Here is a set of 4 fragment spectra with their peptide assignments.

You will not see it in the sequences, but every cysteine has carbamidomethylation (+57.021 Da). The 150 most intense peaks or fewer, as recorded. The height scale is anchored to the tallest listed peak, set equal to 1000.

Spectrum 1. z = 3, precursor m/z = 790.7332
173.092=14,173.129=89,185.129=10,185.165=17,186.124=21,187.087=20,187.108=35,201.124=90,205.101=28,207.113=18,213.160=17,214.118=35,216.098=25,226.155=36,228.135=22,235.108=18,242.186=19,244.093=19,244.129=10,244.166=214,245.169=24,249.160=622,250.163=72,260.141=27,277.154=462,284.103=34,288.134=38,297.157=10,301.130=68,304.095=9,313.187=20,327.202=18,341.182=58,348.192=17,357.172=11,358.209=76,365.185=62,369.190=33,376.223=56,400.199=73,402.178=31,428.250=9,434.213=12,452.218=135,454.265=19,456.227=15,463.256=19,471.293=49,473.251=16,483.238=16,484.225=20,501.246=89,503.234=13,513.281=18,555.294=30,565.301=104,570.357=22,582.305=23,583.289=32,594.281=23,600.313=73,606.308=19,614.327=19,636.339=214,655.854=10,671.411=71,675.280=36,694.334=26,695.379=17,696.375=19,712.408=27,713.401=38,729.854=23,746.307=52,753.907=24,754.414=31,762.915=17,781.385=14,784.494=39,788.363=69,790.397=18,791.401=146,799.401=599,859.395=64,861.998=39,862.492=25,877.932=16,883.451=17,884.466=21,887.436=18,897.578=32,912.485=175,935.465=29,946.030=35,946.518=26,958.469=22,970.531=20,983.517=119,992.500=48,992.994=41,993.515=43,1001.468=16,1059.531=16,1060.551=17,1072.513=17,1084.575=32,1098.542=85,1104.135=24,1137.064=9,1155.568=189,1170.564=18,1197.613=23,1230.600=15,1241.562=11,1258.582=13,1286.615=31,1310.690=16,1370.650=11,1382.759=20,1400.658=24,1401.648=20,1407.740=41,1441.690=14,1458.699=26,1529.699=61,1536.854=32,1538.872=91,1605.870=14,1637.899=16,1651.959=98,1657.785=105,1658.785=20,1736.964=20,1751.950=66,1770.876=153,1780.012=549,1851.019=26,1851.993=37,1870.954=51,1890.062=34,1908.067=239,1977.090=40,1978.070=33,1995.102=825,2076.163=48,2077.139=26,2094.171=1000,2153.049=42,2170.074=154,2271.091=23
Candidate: VTWNVIKENMGDAIYALSSMK [near certain]
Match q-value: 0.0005 | Precursor neutral mass: 2369.178 Da | Residues the ladder does not order: S19-K21
Explained peaks: {"365.185": "y3", "452.218": "y4", "565.301": "y5", "636.339": "y6", "799.401": "y7", "400.199": "y7^2", "912.485": "y8", "983.517": "y9", "1098.542": "y10", "1155.568": "y11", "1286.615": "y12", "1400.658": "y13", "1529.699": "y14", "1657.785": "y15", "1770.876": "y16", "935.465": "y17^2", "992.500": "y18^2", "2170.074": "y19", "2271.091": "y20", "201.124": "b2", "501.246": "b4", "600.313": "b5", "713.401": "b6", "970.531": "b8", "1084.575": "b9", "694.334": "b12^2", "1458.699": "b13", "729.854": "b13^2", "260.141": "y2-H2O", "434.213": "y4-H2O", "781.385": "y7-H2O", "2153.049": "y19-NH3", "369.190": "b3-H2O", "483.238": "b4-H2O", "484.225": "b4-NH3", "582.305": "b5-H2O", "583.289": "b5-NH3", "695.379": "b6-H2O", "696.375": "b6-NH3", "1197.613": "b10-H2O", "1370.650": "b12-NH3", "1441.690": "b13-NH3", "173.129": "a2", "473.251": "a4", "244.093": "int(GDA)", "304.095": "int(MGD)", "327.202": "int(NVI)", "348.192": "int(AIY)", "402.178": "int(TWN)", "513.281": "int(WNVI)", "992.994": "y18^2 iso1", "1658.785": "y15 iso1"}

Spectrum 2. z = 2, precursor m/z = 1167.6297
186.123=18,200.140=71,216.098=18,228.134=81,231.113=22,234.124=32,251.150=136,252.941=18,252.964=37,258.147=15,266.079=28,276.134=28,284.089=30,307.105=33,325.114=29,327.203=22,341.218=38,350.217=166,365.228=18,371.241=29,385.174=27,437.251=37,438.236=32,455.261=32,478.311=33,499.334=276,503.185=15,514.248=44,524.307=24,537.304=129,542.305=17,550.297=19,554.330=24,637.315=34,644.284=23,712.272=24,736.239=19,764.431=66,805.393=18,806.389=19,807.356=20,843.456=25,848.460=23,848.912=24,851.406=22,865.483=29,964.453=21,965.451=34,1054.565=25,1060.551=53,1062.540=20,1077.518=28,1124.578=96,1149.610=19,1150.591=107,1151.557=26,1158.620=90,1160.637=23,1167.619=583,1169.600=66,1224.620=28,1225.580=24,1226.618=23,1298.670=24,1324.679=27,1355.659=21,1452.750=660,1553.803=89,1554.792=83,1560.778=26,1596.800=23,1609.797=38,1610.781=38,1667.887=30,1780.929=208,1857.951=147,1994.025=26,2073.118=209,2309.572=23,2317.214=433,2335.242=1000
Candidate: QVLNVNLTPSVGTYSFDPVRK [very likely]
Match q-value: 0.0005 | Precursor neutral mass: 2333.245 Da | Residues the ladder does not order: Q1-V2, N6-L7, P9-V11, G12-Y14, S15-D17, P18-K21
Explained peaks: {"499.334": "y4", "848.460": "y7", "1169.600": "y10", "1452.750": "y13", "1553.803": "y14", "1780.929": "y16", "1994.025": "y18", "228.134": "b2", "341.218": "b3", "455.261": "b4", "554.330": "b5", "437.251": "b4-H2O", "438.236": "b4-NH3", "537.304": "b5-NH3", "764.431": "b7-NH3", "865.483": "b8-NH3", "200.140": "a2", "1158.620": "parent-H2O^2", "1167.619": "parent^2", "258.147": "int(VGT)", "327.203": "int(VLN)"}

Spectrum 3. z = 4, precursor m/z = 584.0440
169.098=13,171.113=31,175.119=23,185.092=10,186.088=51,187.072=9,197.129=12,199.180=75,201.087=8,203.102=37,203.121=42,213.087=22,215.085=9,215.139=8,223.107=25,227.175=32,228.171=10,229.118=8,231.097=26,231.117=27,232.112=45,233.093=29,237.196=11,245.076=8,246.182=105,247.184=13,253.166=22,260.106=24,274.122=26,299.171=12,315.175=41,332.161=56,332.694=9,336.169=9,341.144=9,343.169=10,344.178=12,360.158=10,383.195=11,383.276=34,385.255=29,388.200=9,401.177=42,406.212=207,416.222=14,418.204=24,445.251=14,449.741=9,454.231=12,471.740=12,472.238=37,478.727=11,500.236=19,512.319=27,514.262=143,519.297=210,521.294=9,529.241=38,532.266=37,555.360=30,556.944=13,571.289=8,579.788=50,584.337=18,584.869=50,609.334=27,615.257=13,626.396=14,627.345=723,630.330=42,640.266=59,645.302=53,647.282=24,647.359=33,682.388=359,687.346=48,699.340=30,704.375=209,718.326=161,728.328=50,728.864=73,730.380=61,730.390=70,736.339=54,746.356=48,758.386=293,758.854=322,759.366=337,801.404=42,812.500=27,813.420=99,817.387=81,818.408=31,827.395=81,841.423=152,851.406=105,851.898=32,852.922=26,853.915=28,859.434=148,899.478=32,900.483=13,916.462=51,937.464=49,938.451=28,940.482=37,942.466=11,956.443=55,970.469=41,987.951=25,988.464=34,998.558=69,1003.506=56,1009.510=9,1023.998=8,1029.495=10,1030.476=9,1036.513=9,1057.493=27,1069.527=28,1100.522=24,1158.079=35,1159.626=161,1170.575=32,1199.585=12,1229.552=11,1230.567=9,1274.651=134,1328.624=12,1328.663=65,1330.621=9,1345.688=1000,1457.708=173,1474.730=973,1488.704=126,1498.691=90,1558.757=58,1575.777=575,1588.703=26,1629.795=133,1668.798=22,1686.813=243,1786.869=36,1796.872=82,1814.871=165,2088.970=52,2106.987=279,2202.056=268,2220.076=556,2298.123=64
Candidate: ILREDMTEADRGELGQICVK [near certain]
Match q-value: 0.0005 | Precursor neutral mass: 2332.147 Da | Residues the ladder does not order: R11-E13, V19-K20
Explained peaks: {"246.182": "y2", "406.212": "y3", "519.297": "y4", "647.359": "y5", "704.375": "y6", "1159.626": "y10", "1274.651": "y11", "1345.688": "y12", "1474.730": "y13", "1575.777": "y14", "853.915": "y15^2", "2106.987": "y18", "2220.076": "y19", "227.175": "b2", "383.276": "b3", "512.319": "b4", "627.345": "b5", "758.386": "b6", "859.434": "b7", "758.854": "b13^2", "1629.795": "b14", "1686.813": "b15", "1814.871": "b16", "228.171": "y2-H2O", "388.200": "y3-H2O", "630.330": "y5-NH3", "687.346": "y6-NH3", "344.178": "y6-NH3^2", "1328.663": "y12-NH3", "1457.708": "y13-NH3", "728.864": "y13-H2O^2", "1558.757": "y14-NH3", "2088.970": "y18-H2O", "2202.056": "y19-H2O", "609.334": "b5-H2O", "841.423": "b7-H2O", "970.469": "b8-H2O", "1498.691": "b13-H2O", "1668.798": "b15-H2O", "1796.872": "b16-H2O", "199.180": "a2", "730.390": "a6", "1786.869": "a16", "579.788": "parent-NH3^4", "171.113": "int(LG)", "186.088": "int(GQ)", "187.072": "int(AD)", "201.087": "int(EA)", "203.102": "int(TE-CO)", "213.087": "int(TE-H2O)", "231.097": "int(TE)", "232.112": "int(CV-CO)", "245.076": "int(ED)", "260.106": "int(CV)", "274.122": "int(IC)", "299.171": "int(LGQ)", "343.169": "int(ADR)", "401.177": "int(RED)", "514.262": "int(LRED)", "247.184": "y2 iso1"}

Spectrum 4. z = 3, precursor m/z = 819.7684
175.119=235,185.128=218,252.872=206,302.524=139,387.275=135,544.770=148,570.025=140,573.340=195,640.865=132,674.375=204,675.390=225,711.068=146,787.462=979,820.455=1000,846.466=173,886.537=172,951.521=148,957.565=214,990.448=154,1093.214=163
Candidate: GSALVILAEGAEEMEAVITADVLR [very likely]
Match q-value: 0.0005 | Precursor neutral mass: 2456.283 Da | Residues the ladder does not order: G1-E15, A20-D21, V22-L23
Explained peaks: {"175.119": "y1", "387.275": "y3", "573.340": "y5", "674.375": "y6", "787.462": "y7", "886.537": "y8", "957.565": "y9", "185.128": "int(AL)"}

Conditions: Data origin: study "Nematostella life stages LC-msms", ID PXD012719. The origin of the sample is Nematostella vectensis. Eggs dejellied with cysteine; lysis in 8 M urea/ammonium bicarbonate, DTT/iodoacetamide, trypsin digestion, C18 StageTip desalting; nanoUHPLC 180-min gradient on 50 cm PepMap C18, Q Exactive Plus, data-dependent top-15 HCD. Digestion: trypsin. Fragment m/z values are singly charged equivalents where a charge could be assigned, and as recorded otherwise.